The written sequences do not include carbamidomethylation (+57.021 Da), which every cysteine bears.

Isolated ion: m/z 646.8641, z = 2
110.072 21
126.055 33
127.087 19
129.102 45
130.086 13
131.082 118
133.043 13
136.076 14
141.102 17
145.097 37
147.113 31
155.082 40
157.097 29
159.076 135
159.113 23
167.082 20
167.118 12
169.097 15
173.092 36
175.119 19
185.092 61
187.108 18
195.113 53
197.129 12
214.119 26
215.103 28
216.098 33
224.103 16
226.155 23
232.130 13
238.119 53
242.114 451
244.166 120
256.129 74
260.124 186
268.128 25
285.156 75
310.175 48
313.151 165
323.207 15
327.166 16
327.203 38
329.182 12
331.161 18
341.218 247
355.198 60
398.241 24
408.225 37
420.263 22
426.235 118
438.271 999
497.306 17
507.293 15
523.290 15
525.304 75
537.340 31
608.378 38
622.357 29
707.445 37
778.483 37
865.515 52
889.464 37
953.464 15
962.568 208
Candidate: SATAPSAVAVPPPK (0.99)
Monoisotopic mass: 1291.7136 Da
Intensity explained: 85%
Backbone bonds with an ion: 12 of 13
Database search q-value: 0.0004
Protein match: Protein claret segregational (LOC118267109, A0A2H1WLZ7)
Protein positions: 69-82
Stretches of unproven order: S1-A2
Fragment matches:
m/z 438.271: y4
m/z 242.114: b3-H2O
m/z 341.218: y3
m/z 962.568: y10
m/z 260.124: b3
m/z 313.151: b4-H2O
m/z 159.076: b2
m/z 244.166: y2
m/z 426.235: int PSAVA
m/z 131.082: a2
m/z 525.304: int PSAVAV
m/z 256.129: int APS
m/z 185.092: int PS
m/z 355.198: int PSAV
m/z 238.119: int APS-H2O
m/z 195.113: int PP
m/z 865.515: y9
m/z 129.102: y1-H2O
m/z 155.082: int AT-H2O
m/z 608.378: y6
m/z 778.483: y8
m/z 145.097: int AT-CO
m/z 707.445: y7
m/z 173.092: int AT
m/z 537.340: y5
m/z 147.113: y1
m/z 157.097: int PS-CO
m/z 226.155: y2-H2O
m/z 420.263: y4-H2O
m/z 167.082: int PS-H2O
m/z 331.161: b4
m/z 141.102: int AP-CO
m/z 327.166: int APSA
m/z 323.207: y3-H2O
m/z 169.097: int AP
m/z 130.086: y1-NH3
m/z 232.130: a3
m/z 167.118: int PP-CO
m/z 197.129: int VP
m/z 329.182: int SAVA

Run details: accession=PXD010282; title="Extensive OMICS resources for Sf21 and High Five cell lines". Species in the dataset: Spodoptera frugiperda and Trichoplusia ni. Sample conditions: strain: Sf21; material: cells; extract: tryptic peptides, high pH reversed-phase prefractionated; method: MaxQuant Andromeda peak list, HCD FTMS. Enzymatic digestion was performed using trypsin. The software merged each recognised isotope cluster into one peak at charge 1.